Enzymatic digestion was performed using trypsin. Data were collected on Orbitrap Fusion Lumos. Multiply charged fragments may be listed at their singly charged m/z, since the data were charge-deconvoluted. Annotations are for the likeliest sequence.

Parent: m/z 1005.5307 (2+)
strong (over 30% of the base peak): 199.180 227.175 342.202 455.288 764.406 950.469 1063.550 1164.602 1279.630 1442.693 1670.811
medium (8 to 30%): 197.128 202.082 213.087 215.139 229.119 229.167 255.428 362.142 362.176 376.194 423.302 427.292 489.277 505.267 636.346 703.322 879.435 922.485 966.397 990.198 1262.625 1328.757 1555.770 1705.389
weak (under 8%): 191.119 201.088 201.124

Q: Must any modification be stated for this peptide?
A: No, there is none to report.

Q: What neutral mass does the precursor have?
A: With 1.00728 as the proton mass, (m/z − 1.00728) × 2 = 2009.047 Da.

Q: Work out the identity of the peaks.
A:
y3 376.194
y4 489.277
y5 636.346
y6 764.406
y7 879.435
y8 950.469
y9 1063.550
y10 1164.602
y11 1279.630
y12 1442.693
y13 1555.770
y14 1670.811
b2 227.175
b4 455.288
a2 199.180
a4 427.292
TL-H2O internal 197.128
ID-CO internal 201.124
NS internal 202.082
TL internal 215.139
ID internal 229.119
LID internal 342.202
IDLY internal 505.267

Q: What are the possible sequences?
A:
  ILIDLYDTLADQFINSR (99%)

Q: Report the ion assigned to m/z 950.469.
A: The peak at m/z 950.469 is assigned to y8, which represents the last 8 residues (ADQFINSR), charge 1+.

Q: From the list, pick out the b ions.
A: b2 and b4.

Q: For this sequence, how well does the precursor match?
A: The expected m/z is 1005.5308, making the error -0.1 ppm.

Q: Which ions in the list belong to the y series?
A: y3, y4, y5, y6, y7, y8, y9, y10, y11, y12, y13 and y14.